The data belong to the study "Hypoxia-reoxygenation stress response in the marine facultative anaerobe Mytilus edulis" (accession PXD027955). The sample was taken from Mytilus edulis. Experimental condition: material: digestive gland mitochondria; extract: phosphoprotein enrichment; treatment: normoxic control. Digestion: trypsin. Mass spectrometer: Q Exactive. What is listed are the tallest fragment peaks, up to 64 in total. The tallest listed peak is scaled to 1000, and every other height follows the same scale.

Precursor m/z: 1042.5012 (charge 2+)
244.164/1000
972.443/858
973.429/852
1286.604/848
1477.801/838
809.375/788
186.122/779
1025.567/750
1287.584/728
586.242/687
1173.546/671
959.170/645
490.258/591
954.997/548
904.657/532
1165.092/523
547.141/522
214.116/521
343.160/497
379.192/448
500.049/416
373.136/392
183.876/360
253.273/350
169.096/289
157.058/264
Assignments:
  972.44 y9
  1286.60 y12
  809.38 y8
  186.12 a2
  586.24 b5
  490.26 y5
  214.12 b2
  343.16 b3
  373.14 int. ENE
ID: NVENEVINSLYGFDANSAK
Estimated confidence: 90%
Lower-ranked matches: none
PTMs: none
Elemental formula: C90H138N24O33
Calculated monoisotopic mass: 2082.9858 Da
Mass error: +1.0 ppm
Share of listed intensity explained: 38%
Bond coverage: 7 of 18
Neutral mass: 2082.988 Da